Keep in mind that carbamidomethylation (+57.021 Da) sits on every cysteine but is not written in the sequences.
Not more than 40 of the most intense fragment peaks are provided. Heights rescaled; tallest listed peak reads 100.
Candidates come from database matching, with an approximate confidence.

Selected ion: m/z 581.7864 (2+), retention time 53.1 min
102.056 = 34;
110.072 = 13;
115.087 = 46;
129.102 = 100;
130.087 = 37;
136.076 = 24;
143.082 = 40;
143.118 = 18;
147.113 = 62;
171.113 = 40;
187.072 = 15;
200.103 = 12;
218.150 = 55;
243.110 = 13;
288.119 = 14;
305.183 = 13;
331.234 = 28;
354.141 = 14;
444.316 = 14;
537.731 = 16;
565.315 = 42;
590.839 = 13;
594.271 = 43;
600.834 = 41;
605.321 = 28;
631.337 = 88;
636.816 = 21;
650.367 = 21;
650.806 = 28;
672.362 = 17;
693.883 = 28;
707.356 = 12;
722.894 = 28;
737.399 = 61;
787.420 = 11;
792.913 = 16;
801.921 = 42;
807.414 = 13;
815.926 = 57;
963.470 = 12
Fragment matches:
- b2+, 200.10
- y4+, 605.32
- y7+, 963.47
Candidates:
- AQKDDPFWR - highly likely
PTMs: none
Chemical formula: C53H75N15O15
Calculated monoisotopic mass: 1161.5567 Da
Precursor mass error: +1.3 ppm
Intensity explained: 4%
Bonds covered: 2 of 8

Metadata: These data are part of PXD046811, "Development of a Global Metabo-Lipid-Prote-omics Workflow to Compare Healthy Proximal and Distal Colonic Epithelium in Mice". This one is from Mus musculus. The proteins underwent trypsin digestion. The instrument was Q Exactive HF-X, and the fragmentation method was HCD.